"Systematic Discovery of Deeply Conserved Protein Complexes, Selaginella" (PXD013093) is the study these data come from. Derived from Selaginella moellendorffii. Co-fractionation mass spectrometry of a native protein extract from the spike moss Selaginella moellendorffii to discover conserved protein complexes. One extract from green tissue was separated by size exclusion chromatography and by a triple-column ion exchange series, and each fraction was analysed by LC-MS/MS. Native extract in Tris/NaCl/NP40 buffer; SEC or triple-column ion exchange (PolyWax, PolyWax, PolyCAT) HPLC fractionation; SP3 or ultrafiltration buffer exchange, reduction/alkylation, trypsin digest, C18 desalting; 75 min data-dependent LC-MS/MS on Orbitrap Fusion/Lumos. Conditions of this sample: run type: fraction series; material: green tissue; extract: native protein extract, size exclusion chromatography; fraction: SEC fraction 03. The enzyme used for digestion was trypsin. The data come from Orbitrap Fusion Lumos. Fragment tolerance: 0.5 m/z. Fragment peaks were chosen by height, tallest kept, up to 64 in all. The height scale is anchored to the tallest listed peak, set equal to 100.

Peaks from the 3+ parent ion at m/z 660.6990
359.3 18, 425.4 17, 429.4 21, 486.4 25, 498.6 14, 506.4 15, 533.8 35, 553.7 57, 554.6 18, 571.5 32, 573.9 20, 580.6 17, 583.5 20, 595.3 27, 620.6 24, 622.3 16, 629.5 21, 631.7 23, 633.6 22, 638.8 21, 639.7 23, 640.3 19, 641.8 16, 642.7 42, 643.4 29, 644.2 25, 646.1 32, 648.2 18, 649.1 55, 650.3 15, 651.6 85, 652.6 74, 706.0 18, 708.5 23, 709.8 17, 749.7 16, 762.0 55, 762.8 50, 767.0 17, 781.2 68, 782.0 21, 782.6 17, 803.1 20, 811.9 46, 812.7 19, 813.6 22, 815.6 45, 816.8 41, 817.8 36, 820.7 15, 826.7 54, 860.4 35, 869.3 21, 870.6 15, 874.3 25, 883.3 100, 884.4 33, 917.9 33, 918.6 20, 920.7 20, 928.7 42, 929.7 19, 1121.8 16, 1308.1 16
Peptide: SKLESQPELFIHIVPDK [0.99]
Chemical formula: C91H146N22O27 | Precursor error: +1.2 ppm | Explained intensity: 23% | Bond coverage: 8 of 16
Ion assignments:
359.3 → y3 +PDK
571.5 → y5 +IV
708.5 → y6 +H
826.7 → y14^2
883.3 → y15^2 +L
580.6 → b10^2
811.9 → b14^2
860.4 → b15^2 +P
573.9 → b15^3
917.9 → b16^2 +D
762.0 → y13^2 or b13^2